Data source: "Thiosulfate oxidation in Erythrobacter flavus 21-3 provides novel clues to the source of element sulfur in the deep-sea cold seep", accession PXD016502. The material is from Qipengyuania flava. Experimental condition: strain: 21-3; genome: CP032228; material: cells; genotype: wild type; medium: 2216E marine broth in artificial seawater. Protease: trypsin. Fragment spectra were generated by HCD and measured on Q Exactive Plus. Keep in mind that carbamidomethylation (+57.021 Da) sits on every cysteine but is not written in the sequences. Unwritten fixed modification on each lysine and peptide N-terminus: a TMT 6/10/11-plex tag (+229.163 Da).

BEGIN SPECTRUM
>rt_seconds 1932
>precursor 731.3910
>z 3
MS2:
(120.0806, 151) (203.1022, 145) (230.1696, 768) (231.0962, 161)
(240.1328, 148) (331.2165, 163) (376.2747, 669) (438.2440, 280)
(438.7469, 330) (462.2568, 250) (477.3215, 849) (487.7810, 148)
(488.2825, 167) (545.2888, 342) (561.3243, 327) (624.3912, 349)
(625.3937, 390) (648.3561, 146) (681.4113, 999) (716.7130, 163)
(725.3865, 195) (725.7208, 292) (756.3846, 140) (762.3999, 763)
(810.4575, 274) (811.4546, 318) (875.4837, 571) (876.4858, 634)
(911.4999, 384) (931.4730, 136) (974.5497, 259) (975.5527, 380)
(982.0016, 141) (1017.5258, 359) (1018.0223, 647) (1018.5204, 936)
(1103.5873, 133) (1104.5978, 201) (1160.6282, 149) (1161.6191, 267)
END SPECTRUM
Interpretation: unknown
Observed mass: 2191.151 Da